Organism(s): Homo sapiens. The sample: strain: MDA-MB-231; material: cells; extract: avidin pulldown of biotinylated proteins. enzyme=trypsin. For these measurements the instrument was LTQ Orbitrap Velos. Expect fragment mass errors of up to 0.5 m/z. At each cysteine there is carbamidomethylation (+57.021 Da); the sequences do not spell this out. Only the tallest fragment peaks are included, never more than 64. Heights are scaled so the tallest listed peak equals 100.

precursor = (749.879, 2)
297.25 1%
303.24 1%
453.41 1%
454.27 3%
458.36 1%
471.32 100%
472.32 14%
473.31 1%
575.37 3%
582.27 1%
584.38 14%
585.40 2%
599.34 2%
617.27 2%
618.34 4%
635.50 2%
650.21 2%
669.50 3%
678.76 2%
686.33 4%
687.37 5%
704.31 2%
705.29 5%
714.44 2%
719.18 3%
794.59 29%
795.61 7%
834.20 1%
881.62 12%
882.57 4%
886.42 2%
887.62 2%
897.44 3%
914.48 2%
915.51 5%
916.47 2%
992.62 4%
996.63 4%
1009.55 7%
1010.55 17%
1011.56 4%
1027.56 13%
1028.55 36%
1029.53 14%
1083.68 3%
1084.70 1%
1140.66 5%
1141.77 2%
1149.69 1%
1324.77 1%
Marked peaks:
ion	m/z
y2	303.24
y4-NH3	454.27
y4	471.32
y4 isotope	472.32
y5	584.38
y5 isotope	585.40
b7	618.34
b8-H2O	687.37
b8	705.29
y14++	714.44
y7	794.59
y7 isotope	795.61
y8	881.62
y8 isotope	882.57
b10-H2O	897.44
b10	915.51
b10 isotope	916.47
y9	996.63
b11-H2O	1010.55
b11	1028.55
b11 isotope	1029.53
y10	1083.68
y10 isotope	1084.70
y11	1140.66
y11 isotope	1141.77
b14	1324.77
First choice: AASQ[Deamidated]GSDSPLLPAQR [95%]
Chemical formula: C62H103N19O24
Calculated mass: 1497.7423 Da
Explained intensity: 82%
Cleavages seen: 10 of 14
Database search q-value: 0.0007
From protein: SH3 and PX domain-containing protein 2A (SH3PXD2A, Q5TCZ1)
Species: Homo sapiens
Precursor neutral mass: 1497.743 Da
Residues whose order the peaks leave open: A2-Q4, P9-L10, P12-A13